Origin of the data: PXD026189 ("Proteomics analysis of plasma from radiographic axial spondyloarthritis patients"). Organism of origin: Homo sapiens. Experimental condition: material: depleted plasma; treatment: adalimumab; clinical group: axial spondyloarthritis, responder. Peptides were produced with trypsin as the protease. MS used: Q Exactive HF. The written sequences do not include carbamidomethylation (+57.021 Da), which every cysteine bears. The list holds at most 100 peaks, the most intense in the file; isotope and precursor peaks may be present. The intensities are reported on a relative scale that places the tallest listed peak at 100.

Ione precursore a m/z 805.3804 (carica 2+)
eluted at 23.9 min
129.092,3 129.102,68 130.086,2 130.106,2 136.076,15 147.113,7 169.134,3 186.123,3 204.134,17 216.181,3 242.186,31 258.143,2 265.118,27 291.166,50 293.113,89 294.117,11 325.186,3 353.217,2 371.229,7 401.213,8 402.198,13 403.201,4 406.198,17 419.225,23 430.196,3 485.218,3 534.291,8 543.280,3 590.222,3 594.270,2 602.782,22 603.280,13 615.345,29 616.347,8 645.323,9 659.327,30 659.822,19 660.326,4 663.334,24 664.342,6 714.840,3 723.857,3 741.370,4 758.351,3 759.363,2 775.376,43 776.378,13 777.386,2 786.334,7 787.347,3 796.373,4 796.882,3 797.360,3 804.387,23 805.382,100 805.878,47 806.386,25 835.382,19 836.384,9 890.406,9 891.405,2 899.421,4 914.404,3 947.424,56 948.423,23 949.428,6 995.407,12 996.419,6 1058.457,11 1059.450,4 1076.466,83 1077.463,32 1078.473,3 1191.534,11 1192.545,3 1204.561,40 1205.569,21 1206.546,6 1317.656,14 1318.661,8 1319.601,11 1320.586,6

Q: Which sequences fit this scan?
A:
- YEIKEGDCPVQSGK (99%)

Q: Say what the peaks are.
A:
- 805.382: p^2+
- 293.113: b2
- 1076.466: y10
- 129.102: y1-18
- 947.424: y9
- 291.166: y3
- 805.878: p^2+ iso1
- 775.376: y7
- 1204.561: y11
- 1077.463: y10 iso1
- 242.186: IK internal
- 659.327: y12^2+
- 615.345: y6
- 265.118: a2
- 806.386: p^2+ iso2
- 663.334: b5
- 419.225: y4
- 948.423: y9 iso1
- 602.782: y11^2+
- 1205.569: y11 iso1
- 835.382: b7
- 204.134: y2
- 406.198: b3
- 136.076: immonium Y
- 1317.656: y12
- 603.280: y11^2+ iso1
- 776.378: y7 iso1
- 402.198: y4-17
- 995.407: b8
- 1058.457: y10-18
- 1319.601: b11
- 1191.534: b10
- 294.117: b2 iso1
- 890.406: y8
- 645.323: b5-18
- 836.384: b7 iso1
- 401.213: y4-18
- 616.347: y6 iso1
- 534.291: b4
- 1318.661: y12 iso1
- 147.113: y1
- 371.229: EIK internal
- 996.419: b8 iso1
- 949.428: y9 iso2
- 664.342: b5 iso1
- 403.201: y4-17 iso1
- 796.373: p-18^2+
- 1078.473: y10 iso2
- 758.351: y7-17
- 325.186: PVQ internal
- 430.196: KEGD internal
- 796.882: p-18^2+ iso1
- 1192.545: b10 iso1
- 714.840: y13-18^2+
- 186.123: y2-18
- 485.218: CPVQ internal
- 594.270: y11-17^2+
- 777.386: y7 iso2
- 130.086: y1-17
- 891.405: y8 iso1
- 258.143: KE internal
- 130.106: y1-18 iso1
- 353.217: EIK-18 internal

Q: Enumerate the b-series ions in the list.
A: b2, b3, b4, b5, b7, b8, b10 and b11.

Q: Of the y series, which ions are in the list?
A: y1, y2, y3, y4, y6, y7, y8, y9, y10, y11 and y12.

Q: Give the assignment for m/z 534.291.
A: The peak at m/z 534.291 is the ion b4, which here means the first 4 residues (YEIK), charge 1+.

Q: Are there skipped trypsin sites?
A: The peptide has 1, after K4.